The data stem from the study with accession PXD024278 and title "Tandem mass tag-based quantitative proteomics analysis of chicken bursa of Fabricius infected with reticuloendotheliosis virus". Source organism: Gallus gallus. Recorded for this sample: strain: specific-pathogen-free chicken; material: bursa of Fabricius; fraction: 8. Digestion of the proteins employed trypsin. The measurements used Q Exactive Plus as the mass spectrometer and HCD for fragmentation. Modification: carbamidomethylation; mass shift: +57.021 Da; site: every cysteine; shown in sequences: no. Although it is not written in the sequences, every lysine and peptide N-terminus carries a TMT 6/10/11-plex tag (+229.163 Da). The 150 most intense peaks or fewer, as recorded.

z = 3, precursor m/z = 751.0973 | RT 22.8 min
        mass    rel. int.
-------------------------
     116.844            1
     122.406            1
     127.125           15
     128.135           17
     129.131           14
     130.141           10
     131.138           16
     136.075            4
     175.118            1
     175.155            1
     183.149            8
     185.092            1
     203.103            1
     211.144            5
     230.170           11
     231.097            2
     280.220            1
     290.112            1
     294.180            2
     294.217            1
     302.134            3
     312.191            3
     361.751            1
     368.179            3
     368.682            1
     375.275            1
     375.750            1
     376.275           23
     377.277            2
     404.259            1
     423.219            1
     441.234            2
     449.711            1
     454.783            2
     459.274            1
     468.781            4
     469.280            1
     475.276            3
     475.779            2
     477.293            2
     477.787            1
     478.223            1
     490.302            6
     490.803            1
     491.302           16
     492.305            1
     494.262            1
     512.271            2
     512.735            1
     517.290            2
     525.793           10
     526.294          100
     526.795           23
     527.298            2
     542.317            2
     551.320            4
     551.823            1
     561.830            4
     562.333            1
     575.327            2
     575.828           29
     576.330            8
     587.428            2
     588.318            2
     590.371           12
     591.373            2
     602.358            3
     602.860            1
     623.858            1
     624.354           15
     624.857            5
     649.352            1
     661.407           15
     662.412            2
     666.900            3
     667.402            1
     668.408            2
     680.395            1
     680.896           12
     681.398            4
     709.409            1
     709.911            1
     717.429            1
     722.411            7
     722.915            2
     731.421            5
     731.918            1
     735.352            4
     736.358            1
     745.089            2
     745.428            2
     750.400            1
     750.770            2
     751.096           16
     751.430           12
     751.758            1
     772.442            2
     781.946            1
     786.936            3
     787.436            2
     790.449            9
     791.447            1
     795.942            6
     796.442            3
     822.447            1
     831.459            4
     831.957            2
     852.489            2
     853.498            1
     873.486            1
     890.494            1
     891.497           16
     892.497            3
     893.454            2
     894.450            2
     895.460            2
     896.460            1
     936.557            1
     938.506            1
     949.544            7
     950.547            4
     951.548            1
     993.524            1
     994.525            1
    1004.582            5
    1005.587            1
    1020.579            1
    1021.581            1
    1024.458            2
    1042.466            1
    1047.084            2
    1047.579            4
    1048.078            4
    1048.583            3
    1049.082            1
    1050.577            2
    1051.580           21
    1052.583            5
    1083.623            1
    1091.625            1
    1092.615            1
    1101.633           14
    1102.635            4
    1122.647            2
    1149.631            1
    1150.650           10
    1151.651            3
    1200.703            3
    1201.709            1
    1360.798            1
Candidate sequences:
- KYGEDVPLTEAVDK - secure
Modified residues: only the fixed ones; Theoretical neutral mass: 2250.2716 Da; Share of listed intensity explained: 82%; Bonds covered: 13 of 13; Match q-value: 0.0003; Source protein: CD63 antigen (CD63, A0A8V0ZSG5); Neutral mass: 2250.270 Da
What each peak is:
reporter ion	127.13
reporter ion	128.14
reporter ion	129.13
reporter ion	130.14
reporter ion	131.14
imm(Y)	136.08
internal PL-CO	183.15
internal TE-CO	203.10
internal PL	211.14
tag ion	230.17
internal TE	231.10
internal PLT-H2O	294.18
b1++	294.22
internal TEA	302.13
internal PLT	312.19
b2++	375.75
y1	376.28
y1 iso1	377.28
b3++	404.26
internal PLTE	441.23
b4++	468.78
b4++ iso1	469.28
y2	491.30
y2 iso1	492.31
internal PLTEA	512.27
b5-H2O++	517.29
b5++	526.29
b5++ iso1	526.80
b5++ iso2	527.30
y8-H2O++	542.32
y8++	551.32
y8++ iso1	551.82
b6++	575.83
b6++ iso1	576.33
b1	587.43
y3	590.37
y3 iso1	591.37
b7++	624.35
b7++ iso1	624.86
y4	661.41
y4 iso1	662.41
b8++	680.90
b8++ iso1	681.40
b9-H2O++	722.41
b9-H2O++ iso1	722.92
b9++	731.42
b9++ iso1	731.92
precursor-H2O+++	745.09
precursor-H2O+++ iso1	745.43
precursor+++	751.10
precursor+++ iso1	751.43
precursor+++ iso2	751.76
y5-H2O	772.44
b10-H2O++	786.94
b10-H2O++ iso1	787.44
y5	790.45
y5 iso1	791.45
b10++	795.94
b10++ iso1	796.44
b11-H2O++	822.45
b11++	831.46
b11++ iso1	831.96
y6-H2O	873.49
y6	891.50
y6 iso1	892.50
b4	936.56
b13++	938.51
y7	1004.58
y7 iso1	1005.59
b5	1051.58
b5 iso1	1052.58
y8-H2O	1083.62
y8	1101.63
y8 iso1	1102.64
a6	1122.65
b6	1150.65
b6 iso1	1151.65
y9	1200.70
y9 iso1	1201.71
b8	1360.80